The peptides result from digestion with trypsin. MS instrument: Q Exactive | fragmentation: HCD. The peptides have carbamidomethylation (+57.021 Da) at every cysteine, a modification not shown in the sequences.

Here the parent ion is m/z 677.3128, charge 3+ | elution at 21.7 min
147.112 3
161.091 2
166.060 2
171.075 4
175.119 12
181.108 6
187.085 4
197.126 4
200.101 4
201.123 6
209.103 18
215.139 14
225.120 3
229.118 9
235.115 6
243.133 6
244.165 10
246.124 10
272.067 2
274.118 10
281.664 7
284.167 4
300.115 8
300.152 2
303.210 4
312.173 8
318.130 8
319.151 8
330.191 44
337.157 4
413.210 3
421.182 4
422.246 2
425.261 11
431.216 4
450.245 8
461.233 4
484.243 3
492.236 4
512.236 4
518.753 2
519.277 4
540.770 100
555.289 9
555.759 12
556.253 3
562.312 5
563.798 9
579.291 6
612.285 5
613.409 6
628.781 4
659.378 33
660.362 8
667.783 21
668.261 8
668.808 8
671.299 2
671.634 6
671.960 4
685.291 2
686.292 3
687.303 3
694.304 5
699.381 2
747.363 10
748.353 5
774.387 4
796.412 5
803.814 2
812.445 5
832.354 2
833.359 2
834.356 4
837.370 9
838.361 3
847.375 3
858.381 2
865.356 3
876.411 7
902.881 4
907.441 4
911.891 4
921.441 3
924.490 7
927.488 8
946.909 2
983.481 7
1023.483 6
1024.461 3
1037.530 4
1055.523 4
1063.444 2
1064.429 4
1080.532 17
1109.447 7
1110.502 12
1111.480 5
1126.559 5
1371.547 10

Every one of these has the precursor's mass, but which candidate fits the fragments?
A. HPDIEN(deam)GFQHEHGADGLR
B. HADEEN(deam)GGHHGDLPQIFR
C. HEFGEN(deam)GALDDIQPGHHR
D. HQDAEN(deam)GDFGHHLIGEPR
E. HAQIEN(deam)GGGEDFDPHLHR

Best fit: E
The b and y ion matches total 2 for A, 2 for B, 3 for C, 1 for D and 19 for E.

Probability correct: 90%
Fragment assignments:
175.119,y1
181.108,a2
209.103,b2
281.664,y4++
312.173,y2
319.151,b3-H2O
330.191,y5++
337.157,b3
425.261,y3
450.245,b4
461.233,y7++
518.753,y8++
562.312,y4
579.291,b5
659.378,y5
668.808,y12++
671.299,precursor-H2O+++
671.634,precursor-NH3+++
694.304,b6
774.387,y6
838.361,y15-H2O++
847.375,y15++
902.881,y16-NH3++
1109.447,b11
1371.547,b13